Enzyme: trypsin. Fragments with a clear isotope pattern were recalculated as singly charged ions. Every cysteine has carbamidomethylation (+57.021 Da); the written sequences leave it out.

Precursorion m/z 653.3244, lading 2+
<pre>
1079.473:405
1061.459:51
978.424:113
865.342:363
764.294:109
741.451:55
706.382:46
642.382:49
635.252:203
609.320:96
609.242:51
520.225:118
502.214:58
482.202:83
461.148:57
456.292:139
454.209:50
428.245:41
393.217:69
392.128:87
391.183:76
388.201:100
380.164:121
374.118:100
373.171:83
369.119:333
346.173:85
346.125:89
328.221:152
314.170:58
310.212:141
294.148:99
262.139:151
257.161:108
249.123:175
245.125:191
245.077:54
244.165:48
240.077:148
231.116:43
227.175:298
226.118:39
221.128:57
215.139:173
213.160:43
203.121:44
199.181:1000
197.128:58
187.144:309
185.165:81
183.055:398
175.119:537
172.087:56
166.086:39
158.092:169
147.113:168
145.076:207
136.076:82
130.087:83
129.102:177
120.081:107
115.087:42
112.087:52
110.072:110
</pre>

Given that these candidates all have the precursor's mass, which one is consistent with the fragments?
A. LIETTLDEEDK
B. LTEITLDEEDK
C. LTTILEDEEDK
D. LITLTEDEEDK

LITLTEDEEDK, option D. Count the b and y ions that match: 7 for A, 6 for B, 7 for C and 11 for D.

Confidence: very high
Peak identities: 129.102 -> y1-H2O, 130.087 -> y1-NH3, 147.113 -> y1, 187.144 -> internal-IT-CO, 197.128 -> internal-IT-H2O, 199.181 -> a2, 215.139 -> internal-IT, 227.175 -> b2, 245.077 -> internal-ED, 262.139 -> y2, 310.212 -> b3-H2O, 328.221 -> b3, 346.125 -> internal-TED, 373.171 -> y3-H2O, 374.118 -> internal-EDE, 391.183 -> y3, 502.214 -> y4-H2O, 520.225 -> y4, 635.252 -> y5, 764.294 -> y6, 865.342 -> y7, 978.424 -> y8, 1061.459 -> y9-H2O, 1079.473 -> y9